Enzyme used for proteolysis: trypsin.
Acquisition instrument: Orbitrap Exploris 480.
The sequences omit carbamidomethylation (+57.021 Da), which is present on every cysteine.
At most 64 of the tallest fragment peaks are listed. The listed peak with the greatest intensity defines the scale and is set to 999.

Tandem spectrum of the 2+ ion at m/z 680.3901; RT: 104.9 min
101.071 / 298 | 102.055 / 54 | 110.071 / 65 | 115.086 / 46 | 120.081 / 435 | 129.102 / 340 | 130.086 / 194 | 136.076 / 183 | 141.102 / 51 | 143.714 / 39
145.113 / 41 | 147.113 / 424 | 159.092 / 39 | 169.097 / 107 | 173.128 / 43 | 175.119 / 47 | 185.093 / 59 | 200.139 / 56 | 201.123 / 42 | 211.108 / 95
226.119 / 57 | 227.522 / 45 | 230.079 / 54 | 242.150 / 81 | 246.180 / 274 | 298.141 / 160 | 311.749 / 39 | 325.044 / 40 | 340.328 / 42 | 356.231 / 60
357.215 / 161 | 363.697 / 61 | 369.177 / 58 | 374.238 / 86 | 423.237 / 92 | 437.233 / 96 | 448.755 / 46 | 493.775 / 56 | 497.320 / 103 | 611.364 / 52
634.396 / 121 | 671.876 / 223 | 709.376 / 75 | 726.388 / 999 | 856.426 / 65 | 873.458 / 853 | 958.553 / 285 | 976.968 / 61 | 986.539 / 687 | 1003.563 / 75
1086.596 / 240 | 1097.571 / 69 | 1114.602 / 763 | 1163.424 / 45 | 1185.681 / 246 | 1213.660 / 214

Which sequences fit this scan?
RGLAVNDFLQVK
Estimated confidence: almost certain, 99%

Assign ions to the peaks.
147.113 [y1] | 246.180 [y2] | 374.238 [y3] | 634.396 [y5] | 497.320 [b5] | 611.364 [b6] | 726.388 [b7] | 363.697 [b7++] | 873.458 [b8] | 437.233 [b8++] | 986.539 [b9] | 493.775 [b9++] | 1114.602 [b10] | 1213.660 [b11] | 129.102 [y1-H2O] | 130.086 [y1-NH3] | 356.231 [y3-H2O] | 357.215 [y3-NH3] | 856.426 [b8-NH3] | 1097.571 [b10-NH3] | 958.553 [a9] | 1185.681 [a11] | 671.876 [precursor-NH3++] | 230.079 [int. ND] | 242.150 [int. LQ] | 101.071 [imm Q] | 120.081 [imm F]

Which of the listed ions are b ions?
b5, b6, b7, b8, b9, b10 and b11.

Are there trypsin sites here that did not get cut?
Cleavage was missed after R1, for a total of 1.